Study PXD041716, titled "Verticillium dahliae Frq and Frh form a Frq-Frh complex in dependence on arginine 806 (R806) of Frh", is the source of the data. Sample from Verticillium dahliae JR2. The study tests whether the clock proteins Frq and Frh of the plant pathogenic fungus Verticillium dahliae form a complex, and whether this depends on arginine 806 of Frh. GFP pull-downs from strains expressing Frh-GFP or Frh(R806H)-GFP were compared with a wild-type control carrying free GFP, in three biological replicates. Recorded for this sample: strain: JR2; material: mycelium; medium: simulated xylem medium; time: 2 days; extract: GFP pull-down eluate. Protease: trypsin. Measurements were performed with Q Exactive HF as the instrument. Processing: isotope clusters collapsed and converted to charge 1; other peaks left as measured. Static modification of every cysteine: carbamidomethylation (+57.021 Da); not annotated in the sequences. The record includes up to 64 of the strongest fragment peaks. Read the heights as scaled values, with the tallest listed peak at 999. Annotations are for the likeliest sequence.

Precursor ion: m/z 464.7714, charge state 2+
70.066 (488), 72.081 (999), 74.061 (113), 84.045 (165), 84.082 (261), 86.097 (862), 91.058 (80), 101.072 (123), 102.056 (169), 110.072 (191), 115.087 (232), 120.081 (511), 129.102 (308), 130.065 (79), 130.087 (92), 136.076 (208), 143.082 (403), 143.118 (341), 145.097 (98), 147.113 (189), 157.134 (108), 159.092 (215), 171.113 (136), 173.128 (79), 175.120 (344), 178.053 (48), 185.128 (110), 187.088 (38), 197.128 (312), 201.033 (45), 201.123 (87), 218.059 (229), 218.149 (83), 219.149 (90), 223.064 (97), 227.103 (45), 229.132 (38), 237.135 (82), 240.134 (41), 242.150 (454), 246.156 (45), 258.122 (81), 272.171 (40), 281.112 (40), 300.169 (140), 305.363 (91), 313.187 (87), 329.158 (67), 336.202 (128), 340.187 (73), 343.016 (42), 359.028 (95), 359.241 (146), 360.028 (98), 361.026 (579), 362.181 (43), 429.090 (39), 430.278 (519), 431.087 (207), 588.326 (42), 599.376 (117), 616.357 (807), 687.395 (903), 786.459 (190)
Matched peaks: {"Imm-V": 72.08, "Imm-L/I": 86.10, "a2": 115.09, "b2": 143.08, "internal AV-CO": 143.12, "internal AL-CO": 157.13, "Imm-W": 159.09, "internal AV": 171.11, "y1": 175.12, "internal AL": 185.13, "y2-NH3": 229.13, "b3": 242.15, "y2": 246.16, "internal AW": 258.12, "y5-NH3^2": 300.17, "b4": 313.19, "y3": 359.24, "y4": 430.28, "y5": 616.36, "y6": 687.40, "y7": 786.46}
Interpretation: AAVAWALAR
Confidence in the match: high
Modifications: none | Formula: C43H69N13O10 | Precursor error: -0.8 ppm | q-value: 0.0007 | Precursor neutral mass: 927.528 Da | Order not fixed by the main ion series: none